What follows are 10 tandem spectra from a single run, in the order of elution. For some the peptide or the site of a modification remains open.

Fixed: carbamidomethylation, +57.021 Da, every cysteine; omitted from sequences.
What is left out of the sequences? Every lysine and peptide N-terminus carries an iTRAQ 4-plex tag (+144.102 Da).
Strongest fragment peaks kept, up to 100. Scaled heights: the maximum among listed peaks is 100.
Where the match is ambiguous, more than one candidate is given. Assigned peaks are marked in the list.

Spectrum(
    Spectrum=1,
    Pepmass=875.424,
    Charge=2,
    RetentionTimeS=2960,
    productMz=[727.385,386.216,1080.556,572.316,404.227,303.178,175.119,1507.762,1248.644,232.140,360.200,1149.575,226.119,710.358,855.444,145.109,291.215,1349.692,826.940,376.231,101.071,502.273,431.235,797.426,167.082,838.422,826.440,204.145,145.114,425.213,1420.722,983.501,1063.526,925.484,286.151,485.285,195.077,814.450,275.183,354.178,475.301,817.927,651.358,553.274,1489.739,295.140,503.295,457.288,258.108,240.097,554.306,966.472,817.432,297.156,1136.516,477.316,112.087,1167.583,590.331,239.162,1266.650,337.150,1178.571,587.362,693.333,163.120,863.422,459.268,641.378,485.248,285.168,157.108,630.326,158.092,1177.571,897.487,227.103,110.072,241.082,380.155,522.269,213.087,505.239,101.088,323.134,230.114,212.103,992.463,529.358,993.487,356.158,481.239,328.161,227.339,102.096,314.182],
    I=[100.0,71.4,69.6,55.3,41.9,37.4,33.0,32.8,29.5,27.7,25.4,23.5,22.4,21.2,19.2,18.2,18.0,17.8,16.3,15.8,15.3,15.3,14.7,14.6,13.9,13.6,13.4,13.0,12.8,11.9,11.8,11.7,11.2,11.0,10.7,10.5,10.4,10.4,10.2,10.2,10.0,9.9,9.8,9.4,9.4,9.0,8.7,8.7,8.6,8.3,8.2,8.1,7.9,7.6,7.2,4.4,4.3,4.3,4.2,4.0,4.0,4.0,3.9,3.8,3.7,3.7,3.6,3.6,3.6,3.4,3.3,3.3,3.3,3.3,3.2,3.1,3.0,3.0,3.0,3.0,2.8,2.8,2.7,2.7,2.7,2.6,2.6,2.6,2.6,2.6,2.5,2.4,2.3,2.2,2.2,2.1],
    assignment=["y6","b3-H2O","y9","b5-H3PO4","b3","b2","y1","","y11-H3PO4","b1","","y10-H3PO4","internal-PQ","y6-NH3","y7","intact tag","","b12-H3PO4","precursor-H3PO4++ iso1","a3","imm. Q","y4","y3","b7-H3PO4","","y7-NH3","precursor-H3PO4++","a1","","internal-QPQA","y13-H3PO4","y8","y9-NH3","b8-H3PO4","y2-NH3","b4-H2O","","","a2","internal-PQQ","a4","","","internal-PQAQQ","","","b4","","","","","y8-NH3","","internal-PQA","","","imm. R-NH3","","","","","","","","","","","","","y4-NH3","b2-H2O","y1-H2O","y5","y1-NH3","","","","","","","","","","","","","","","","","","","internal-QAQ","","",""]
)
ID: SATVS[+79.9663]PQQPQAQQR
P(correct): 99%

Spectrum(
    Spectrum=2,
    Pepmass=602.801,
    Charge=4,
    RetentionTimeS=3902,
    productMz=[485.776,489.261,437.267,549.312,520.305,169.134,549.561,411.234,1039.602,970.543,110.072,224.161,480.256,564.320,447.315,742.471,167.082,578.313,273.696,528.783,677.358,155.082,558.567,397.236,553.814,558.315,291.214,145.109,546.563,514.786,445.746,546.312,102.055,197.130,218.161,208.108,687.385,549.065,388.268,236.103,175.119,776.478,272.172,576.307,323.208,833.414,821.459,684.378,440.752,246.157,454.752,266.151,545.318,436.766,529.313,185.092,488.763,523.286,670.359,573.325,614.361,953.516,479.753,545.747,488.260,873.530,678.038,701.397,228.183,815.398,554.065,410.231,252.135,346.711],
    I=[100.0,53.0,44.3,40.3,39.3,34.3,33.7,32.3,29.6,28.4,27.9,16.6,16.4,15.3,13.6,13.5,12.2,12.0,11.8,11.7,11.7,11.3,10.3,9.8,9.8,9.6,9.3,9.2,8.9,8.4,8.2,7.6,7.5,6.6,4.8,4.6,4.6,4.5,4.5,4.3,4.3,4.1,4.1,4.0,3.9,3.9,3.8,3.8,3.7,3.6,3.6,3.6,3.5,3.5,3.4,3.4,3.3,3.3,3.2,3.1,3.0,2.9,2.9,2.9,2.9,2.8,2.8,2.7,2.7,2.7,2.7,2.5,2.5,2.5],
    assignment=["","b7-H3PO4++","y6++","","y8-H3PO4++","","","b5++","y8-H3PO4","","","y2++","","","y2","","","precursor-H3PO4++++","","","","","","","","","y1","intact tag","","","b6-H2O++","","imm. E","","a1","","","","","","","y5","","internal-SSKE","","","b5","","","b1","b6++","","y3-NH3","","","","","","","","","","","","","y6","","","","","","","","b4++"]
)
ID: TSSKESS[+79.9663]PVPS[+79.9663]PTLDRK
P(correct): 75%
Next best: TSSKES[+79.9663]SPVPS[+79.9663]PTLDRK 25%
Too few site-determining ions to place the modification firmly.

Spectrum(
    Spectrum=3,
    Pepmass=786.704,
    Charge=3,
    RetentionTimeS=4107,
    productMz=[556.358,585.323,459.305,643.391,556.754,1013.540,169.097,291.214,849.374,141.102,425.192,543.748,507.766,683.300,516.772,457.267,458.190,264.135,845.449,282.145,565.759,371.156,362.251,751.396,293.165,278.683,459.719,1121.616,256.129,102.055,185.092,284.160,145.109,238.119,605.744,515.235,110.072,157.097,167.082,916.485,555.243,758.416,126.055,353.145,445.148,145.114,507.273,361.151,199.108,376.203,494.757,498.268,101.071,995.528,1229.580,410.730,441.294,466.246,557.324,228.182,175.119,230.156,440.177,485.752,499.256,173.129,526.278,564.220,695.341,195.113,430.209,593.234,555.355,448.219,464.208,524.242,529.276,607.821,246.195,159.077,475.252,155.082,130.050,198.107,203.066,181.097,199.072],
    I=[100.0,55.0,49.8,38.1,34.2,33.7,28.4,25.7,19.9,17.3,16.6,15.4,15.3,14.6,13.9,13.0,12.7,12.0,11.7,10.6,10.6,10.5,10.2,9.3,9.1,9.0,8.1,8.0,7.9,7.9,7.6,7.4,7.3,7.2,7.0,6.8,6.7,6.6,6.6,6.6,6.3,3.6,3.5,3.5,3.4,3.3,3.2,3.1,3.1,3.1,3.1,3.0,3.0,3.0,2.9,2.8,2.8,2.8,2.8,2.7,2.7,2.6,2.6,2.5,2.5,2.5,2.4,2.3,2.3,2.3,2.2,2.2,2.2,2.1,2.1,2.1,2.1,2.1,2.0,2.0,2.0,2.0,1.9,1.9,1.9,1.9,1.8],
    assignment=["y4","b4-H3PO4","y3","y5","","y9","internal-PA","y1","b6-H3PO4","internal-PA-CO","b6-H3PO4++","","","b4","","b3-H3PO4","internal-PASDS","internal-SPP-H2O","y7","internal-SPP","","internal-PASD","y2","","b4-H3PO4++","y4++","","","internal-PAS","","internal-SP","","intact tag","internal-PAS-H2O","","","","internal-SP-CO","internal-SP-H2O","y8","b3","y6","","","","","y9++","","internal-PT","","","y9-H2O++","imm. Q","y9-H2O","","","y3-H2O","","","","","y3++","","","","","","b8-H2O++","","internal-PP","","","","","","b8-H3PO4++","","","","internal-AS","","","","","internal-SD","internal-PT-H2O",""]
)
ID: RS[+79.9663]SQPS[+79.9663]PTTVPASDSPPAK
P(correct): 50%
Next best: RSS[+79.9663]QPS[+79.9663]PTTVPASDSPPAK 50%
Too few site-determining ions to place the modification firmly.

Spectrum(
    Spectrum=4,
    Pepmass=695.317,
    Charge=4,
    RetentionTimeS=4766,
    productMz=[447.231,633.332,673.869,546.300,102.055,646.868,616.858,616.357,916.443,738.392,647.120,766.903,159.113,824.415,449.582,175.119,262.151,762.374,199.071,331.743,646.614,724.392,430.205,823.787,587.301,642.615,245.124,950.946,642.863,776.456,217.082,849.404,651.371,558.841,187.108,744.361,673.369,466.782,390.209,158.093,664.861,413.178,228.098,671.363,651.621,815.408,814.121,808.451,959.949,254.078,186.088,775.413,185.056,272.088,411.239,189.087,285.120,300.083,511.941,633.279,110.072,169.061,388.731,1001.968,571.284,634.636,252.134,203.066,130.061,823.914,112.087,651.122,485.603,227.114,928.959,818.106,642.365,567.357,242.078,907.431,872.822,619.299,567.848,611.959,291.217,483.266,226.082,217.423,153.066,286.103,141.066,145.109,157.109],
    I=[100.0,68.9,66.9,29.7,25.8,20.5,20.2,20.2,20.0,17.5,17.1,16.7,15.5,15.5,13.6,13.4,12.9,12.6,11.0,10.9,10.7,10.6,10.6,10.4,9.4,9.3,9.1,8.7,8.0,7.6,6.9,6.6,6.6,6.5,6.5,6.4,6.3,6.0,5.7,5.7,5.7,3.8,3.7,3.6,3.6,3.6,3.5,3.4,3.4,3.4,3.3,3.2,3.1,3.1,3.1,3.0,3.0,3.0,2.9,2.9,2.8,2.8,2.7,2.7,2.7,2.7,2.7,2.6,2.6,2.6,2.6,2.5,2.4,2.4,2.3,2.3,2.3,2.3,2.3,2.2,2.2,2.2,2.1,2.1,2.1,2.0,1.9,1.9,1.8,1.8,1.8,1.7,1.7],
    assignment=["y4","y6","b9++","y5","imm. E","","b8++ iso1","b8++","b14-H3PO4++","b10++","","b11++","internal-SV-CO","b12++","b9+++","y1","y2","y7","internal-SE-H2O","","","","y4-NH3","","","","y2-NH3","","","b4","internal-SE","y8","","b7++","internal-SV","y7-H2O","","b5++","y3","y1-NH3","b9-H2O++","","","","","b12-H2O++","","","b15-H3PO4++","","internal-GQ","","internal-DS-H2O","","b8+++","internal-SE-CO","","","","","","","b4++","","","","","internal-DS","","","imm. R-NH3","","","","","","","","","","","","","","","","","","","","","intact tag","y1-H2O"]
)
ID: KFPDRLADDEGDS[+79.9663]DSESVGQSR
P(correct): 98%

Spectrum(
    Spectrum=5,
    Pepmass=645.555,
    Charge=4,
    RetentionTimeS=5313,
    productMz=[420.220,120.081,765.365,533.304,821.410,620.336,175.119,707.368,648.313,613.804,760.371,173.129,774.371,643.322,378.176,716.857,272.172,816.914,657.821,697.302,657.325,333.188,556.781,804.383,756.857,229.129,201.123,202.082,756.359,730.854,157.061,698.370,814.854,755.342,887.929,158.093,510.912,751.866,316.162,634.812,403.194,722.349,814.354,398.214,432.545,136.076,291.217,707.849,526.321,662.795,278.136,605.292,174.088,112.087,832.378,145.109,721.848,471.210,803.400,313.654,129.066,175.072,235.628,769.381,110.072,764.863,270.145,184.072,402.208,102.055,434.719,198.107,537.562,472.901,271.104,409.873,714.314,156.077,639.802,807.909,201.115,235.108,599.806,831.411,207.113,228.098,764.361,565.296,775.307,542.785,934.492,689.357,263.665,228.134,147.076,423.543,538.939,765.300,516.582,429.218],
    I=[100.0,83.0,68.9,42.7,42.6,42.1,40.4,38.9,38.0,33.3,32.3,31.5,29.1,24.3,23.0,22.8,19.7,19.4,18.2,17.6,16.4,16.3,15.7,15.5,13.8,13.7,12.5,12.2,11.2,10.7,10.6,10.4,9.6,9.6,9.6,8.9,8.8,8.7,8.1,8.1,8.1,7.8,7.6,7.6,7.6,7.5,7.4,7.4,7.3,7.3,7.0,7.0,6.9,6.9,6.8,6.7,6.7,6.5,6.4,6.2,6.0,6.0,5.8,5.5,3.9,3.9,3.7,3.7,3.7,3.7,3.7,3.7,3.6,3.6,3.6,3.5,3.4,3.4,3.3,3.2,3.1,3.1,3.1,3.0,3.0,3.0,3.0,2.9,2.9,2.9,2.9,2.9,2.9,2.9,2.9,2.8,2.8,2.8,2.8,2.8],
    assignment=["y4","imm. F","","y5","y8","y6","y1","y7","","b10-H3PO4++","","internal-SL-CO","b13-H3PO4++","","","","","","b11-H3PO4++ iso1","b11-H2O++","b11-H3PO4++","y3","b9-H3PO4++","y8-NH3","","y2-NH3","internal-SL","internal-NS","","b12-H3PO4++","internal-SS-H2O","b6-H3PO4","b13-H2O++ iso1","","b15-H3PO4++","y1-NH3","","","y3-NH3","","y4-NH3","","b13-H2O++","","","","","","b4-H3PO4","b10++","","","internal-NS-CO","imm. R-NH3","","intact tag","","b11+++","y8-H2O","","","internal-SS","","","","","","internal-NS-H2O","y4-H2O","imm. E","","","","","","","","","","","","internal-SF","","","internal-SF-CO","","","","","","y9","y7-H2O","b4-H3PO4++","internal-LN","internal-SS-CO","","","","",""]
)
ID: RGVS[+79.9663]GDREENSFSLNSSISSAR
P(correct): 99%

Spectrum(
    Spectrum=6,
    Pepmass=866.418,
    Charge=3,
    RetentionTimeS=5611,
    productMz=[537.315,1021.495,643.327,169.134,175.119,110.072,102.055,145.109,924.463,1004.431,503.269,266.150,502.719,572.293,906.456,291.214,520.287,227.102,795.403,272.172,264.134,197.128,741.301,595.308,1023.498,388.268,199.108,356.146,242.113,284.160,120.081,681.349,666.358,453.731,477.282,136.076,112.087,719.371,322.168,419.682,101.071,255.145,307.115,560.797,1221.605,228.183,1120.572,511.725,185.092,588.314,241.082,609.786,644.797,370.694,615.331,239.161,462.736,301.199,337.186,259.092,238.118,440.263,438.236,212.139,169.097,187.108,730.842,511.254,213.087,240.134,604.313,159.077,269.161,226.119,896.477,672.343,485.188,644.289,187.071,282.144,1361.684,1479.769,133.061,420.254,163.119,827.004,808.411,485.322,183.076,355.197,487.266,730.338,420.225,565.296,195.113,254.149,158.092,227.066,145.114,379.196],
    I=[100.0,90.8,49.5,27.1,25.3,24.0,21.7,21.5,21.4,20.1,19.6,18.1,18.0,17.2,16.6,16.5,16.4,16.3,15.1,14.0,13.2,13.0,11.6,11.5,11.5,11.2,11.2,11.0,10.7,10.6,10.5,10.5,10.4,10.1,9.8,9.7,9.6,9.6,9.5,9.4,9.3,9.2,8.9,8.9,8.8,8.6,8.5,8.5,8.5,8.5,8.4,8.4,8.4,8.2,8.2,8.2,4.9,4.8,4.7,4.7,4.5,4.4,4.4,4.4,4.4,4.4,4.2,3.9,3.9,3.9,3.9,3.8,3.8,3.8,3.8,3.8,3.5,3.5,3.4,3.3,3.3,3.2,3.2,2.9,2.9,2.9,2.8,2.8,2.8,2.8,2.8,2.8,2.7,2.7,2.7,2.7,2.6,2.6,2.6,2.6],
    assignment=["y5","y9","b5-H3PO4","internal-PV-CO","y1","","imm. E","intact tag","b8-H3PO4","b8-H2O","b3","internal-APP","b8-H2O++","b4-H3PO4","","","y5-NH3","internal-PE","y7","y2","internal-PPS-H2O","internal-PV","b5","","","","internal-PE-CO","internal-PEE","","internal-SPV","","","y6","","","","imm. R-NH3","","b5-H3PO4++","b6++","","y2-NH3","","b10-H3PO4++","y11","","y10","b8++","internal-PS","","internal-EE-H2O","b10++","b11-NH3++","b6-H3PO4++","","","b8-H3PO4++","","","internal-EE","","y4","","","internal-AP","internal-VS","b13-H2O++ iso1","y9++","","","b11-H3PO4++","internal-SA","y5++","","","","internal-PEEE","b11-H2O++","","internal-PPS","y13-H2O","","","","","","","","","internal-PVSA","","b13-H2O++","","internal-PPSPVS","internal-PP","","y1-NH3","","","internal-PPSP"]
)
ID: RSDS[+79.9663]APPSPVSATVPEEEPPAPR
P(correct): 98%

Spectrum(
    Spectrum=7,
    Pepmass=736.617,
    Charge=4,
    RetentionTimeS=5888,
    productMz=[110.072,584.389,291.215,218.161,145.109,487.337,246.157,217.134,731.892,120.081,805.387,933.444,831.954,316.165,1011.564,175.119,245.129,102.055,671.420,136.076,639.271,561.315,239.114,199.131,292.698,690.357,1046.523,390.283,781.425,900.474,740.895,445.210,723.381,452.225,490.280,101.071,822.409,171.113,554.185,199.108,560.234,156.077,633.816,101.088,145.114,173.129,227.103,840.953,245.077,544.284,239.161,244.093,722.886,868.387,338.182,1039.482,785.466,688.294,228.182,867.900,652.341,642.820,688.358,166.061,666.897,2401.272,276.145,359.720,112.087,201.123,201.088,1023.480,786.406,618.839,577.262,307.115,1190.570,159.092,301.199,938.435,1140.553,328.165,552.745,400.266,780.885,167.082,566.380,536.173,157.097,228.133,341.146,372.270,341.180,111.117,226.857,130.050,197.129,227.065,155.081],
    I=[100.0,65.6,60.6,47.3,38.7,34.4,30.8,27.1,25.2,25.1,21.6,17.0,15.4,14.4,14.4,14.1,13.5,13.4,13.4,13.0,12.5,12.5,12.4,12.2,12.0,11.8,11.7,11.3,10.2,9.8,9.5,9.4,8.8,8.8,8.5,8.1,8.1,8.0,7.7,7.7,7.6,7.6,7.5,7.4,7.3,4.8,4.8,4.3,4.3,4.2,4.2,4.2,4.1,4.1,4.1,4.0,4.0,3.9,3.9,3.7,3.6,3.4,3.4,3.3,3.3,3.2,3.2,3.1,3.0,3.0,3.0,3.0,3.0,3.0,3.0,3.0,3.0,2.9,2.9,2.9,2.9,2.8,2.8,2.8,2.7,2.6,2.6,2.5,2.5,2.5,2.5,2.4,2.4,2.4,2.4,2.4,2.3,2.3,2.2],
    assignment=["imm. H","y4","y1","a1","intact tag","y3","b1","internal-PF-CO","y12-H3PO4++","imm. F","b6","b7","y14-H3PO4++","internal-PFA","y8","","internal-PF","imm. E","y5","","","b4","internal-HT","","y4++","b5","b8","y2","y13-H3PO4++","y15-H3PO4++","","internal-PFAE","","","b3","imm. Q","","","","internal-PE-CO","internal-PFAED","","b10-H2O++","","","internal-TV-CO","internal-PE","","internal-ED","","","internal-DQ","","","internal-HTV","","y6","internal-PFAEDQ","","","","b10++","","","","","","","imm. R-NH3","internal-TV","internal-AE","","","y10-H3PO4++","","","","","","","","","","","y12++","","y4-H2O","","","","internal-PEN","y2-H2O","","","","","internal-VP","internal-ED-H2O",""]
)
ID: TPFAEDQLHTVPERS[+79.9663]PENSPPVK
P(correct): 99%

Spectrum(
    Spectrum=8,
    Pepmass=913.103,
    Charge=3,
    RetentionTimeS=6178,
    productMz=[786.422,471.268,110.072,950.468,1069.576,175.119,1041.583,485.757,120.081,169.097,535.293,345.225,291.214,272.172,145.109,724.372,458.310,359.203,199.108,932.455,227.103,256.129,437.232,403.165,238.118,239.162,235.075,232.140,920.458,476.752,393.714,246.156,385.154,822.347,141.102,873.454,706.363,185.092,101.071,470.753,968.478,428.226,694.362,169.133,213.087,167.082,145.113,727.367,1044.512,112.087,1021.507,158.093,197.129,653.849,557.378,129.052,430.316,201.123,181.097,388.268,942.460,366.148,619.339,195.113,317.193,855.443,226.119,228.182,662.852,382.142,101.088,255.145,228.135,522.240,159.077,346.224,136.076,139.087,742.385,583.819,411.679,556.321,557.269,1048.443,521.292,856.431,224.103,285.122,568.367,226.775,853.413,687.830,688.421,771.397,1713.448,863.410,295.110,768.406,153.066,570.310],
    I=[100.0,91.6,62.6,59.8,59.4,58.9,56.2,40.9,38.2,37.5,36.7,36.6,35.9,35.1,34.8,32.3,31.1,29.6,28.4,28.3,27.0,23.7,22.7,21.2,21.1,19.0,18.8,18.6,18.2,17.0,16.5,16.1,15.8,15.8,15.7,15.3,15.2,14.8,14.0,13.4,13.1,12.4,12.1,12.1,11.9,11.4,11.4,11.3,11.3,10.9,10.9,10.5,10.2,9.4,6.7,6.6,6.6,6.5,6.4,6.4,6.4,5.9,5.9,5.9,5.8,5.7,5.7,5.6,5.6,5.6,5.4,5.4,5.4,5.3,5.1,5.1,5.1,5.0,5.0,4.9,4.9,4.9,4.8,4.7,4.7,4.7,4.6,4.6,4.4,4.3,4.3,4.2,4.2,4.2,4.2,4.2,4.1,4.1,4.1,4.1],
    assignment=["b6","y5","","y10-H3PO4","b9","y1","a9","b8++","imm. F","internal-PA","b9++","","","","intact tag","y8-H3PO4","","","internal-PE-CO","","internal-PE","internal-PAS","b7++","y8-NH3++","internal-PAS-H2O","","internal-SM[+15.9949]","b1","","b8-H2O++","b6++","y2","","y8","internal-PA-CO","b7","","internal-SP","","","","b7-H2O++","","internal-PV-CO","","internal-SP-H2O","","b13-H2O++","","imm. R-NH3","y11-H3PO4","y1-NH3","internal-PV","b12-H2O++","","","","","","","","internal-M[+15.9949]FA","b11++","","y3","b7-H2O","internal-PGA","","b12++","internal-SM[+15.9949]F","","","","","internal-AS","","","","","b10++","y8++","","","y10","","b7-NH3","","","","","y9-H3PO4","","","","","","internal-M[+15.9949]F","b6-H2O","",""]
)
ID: SRSPVDSPVPASM[+15.9949]FAPEPSS[+79.9663]PGAAR
P(correct): 90%
Next best: SRSPVDSPVPASM[+15.9949]FAPEPS[+79.9663]SPGAAR 10%
Too few site-determining ions to place the modification firmly.

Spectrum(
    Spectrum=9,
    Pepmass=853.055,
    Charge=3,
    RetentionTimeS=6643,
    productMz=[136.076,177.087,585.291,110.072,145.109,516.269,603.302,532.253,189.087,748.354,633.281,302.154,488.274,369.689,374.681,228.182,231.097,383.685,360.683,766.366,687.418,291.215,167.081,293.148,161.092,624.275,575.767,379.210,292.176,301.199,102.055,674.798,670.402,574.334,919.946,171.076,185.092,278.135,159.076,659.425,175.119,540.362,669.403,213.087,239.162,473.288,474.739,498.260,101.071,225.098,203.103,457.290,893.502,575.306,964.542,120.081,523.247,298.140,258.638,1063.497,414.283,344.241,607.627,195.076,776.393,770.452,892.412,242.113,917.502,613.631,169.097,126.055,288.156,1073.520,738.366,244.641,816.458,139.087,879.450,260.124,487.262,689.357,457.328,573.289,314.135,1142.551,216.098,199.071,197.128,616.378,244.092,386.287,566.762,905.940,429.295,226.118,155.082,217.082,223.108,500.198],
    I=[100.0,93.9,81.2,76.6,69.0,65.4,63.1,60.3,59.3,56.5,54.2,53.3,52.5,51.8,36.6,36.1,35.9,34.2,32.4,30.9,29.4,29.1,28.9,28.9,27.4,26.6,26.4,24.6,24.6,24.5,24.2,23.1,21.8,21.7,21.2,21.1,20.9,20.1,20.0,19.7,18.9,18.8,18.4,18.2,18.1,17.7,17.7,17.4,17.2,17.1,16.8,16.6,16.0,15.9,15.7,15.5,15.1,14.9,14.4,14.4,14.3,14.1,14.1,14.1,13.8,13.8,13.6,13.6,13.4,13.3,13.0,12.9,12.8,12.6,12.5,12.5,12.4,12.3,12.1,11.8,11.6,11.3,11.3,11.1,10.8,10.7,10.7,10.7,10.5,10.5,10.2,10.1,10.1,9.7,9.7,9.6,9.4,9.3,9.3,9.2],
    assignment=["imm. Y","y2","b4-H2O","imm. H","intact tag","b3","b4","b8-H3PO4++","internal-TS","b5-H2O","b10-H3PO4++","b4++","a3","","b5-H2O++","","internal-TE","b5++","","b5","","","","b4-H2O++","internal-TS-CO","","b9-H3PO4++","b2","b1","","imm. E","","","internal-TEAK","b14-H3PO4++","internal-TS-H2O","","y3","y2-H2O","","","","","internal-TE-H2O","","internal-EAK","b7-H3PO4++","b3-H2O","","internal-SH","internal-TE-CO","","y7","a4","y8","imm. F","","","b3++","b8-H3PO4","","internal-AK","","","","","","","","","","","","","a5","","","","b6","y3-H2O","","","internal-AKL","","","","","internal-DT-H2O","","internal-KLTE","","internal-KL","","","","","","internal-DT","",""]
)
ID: FSHSYLS[+79.9663]DSDTEAKLTETSA
P(correct): 98%

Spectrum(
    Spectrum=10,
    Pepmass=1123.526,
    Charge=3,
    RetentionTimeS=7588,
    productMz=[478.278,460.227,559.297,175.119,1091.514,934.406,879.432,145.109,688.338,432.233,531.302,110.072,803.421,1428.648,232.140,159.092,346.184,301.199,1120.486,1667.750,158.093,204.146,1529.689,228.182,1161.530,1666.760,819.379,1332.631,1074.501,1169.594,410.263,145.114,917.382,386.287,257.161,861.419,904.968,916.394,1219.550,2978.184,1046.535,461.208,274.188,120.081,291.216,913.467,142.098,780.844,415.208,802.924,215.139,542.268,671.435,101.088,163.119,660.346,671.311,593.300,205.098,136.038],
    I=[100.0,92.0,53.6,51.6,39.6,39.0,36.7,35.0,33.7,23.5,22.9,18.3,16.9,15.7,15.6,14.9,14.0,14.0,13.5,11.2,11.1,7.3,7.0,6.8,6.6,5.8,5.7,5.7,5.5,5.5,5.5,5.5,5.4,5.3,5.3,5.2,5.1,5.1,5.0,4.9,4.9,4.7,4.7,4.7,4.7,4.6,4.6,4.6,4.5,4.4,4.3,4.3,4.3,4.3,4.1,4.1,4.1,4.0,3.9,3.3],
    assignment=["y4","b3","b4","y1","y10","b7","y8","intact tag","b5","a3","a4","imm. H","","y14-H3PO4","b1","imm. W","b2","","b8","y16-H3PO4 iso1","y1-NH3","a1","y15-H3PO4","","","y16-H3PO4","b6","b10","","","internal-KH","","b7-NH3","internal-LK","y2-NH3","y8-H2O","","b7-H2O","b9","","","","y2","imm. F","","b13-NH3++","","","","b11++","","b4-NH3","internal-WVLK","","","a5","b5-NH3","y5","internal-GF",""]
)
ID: SNNVEMDWVLKHTGPNS[+79.9663]PDTANDGFVR
P(correct): 99%

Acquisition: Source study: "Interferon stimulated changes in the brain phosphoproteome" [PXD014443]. The sample under study is from Mus musculus. Sample details: material: primary astrocytes; extract: singly phosphorylated peptides; fraction: 2. Protein digestion was performed with trypsin. Spectrometer: Q Exactive.